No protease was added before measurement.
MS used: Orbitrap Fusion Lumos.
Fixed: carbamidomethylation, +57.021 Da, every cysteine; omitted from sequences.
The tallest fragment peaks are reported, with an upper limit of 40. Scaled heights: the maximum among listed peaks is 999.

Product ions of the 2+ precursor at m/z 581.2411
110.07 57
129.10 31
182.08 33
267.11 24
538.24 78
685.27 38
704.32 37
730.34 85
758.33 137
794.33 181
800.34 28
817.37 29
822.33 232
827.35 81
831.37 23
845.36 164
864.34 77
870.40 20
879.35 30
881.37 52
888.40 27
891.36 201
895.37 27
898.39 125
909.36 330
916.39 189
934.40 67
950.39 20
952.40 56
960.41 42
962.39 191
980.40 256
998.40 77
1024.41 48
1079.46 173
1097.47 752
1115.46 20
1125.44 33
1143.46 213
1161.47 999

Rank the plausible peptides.
1) HERDM(ox)HSAY (secure, 99%)

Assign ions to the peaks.
ion	m/z
Imm-H	110.07
y1	182.08
b2	267.11
b4	538.24
b5	685.27
b6-CH4SO	758.33
a6	794.33
b6	822.33
y7-CH4SO	831.37
b7-CH4SO	845.36
a7	881.37
b7-H2O	891.36
y7	895.37
b7	909.36
b8-CH4SO	916.39
a8	952.40
y8-CH4SO	960.41
b8-H2O	962.39
b8	980.40
y8	1024.41
parent	1161.47

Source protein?
U1 small nuclear ribonucleoprotein 70 kDa (SNRNP70, P08621, Homo sapiens), residues 153 to 161.

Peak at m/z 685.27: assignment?
m/z 685.27 is due to b5, that is, the first 5 residues (HERDM), charge 1+.